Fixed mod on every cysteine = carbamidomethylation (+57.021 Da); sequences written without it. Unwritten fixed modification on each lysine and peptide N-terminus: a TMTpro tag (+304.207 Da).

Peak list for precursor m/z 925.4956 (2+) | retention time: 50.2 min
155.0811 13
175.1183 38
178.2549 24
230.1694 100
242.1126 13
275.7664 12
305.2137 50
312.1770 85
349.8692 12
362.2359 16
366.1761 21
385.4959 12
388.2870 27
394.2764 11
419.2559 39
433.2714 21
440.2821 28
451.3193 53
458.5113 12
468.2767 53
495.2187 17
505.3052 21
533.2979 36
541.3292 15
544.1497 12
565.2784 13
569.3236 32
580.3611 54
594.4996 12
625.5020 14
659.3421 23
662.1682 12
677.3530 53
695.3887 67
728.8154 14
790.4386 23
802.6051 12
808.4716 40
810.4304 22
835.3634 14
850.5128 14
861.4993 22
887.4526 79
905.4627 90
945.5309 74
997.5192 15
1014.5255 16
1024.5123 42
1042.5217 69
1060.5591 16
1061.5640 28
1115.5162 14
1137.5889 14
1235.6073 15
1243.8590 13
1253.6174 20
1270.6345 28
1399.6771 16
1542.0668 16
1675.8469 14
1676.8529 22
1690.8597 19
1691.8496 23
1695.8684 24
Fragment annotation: nothing assigned
Best candidate: no confident match

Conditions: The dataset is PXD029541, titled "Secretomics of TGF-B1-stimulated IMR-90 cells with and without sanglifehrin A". Sample organism: Homo sapiens. Peptides were produced with trypsin as the protease.